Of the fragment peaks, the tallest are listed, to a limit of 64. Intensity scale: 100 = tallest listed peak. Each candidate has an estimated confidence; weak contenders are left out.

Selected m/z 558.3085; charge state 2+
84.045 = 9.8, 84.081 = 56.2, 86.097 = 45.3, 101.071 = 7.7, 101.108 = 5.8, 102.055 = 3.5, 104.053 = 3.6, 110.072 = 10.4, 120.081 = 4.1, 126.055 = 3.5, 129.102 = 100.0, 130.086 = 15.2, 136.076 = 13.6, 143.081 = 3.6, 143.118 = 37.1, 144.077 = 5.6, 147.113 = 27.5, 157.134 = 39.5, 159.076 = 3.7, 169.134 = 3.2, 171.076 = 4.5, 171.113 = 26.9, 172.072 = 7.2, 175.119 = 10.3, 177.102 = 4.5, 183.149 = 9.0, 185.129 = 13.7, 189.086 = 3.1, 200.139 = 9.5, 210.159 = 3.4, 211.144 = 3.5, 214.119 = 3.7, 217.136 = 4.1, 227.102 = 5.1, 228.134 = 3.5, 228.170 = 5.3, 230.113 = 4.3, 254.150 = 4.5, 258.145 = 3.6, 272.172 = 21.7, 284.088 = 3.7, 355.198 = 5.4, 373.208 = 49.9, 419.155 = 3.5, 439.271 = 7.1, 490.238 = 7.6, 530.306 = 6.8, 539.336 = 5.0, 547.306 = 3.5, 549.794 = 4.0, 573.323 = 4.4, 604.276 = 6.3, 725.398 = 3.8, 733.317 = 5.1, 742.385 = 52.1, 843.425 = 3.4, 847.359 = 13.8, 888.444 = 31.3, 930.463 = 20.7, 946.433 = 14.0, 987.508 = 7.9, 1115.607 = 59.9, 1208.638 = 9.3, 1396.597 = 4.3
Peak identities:
- y1, 147.11
- y3, 373.21
- y5, 573.32
- y7, 888.44
- y8, 987.51
- b2, 228.17
- y1-H2O, 129.10
- y1-NH3, 130.09
- y2-H2O, 258.15
- y3-H2O, 355.20
- b2-H2O, 210.16
- b2-NH3, 211.14
- b6-H2O, 725.40
- a1, 101.11
- parent-NH3++, 549.79
- parent, 1115.61
- imm E-H2O, 84.05
- imm K-NH3, 84.08
- imm L/I, 86.10
- imm E, 102.06
First choice: KVWESIPEK (99%)
Bond coverage: 5 of 8; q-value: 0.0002; Observed mass: 1114.602 Da; Residues the ladder does not order: W3-E4, S5-I6, P7-E8

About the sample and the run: The biological source of the sample is Nematostella vectensis. Digest: trypsin. The instrument was Q Exactive. Fragment peaks have been charge-reduced to 1+ wherever their charge could be determined.